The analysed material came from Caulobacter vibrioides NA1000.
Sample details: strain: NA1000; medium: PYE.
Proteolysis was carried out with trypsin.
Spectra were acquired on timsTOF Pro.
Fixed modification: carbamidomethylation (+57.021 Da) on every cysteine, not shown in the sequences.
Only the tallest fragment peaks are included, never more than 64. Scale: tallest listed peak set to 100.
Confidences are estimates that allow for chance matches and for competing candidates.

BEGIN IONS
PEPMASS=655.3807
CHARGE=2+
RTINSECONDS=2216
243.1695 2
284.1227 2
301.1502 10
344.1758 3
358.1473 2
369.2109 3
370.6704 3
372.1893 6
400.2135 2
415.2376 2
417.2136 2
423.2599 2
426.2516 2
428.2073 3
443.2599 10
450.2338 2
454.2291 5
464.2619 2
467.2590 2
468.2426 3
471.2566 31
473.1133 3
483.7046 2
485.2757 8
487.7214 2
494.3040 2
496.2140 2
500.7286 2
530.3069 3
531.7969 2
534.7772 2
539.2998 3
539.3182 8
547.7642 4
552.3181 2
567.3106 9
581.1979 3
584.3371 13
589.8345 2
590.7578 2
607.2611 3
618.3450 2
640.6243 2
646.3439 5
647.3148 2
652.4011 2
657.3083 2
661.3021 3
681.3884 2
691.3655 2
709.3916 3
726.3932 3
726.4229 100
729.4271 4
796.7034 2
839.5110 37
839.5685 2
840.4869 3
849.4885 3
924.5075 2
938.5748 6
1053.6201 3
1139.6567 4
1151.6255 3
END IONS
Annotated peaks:
y4: 417.2136
y5: 530.3069
y7: 726.4229
y8: 839.5110
y9: 938.5748
y11: 1139.6567
b4: 372.1893
b5: 471.2566
b6: 584.3371
b7: 681.3884
y7-NH3: 709.3916
b5-NH3: 454.2291
b6-NH3: 567.3106
a5: 443.2599
int. VSN: 301.1502
Best match: AVSNVIPVIGANR
Reliability: 99%
PTMs: none; Molecular formula: C57H100N18O17; Monoisotopic mass: 1308.7514 Da; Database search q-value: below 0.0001; Species: Caulobacter vibrioides; Peptide ends: one end was not made by the enzyme; Order taken from the database: A1-V2, S3-N4, G10-R13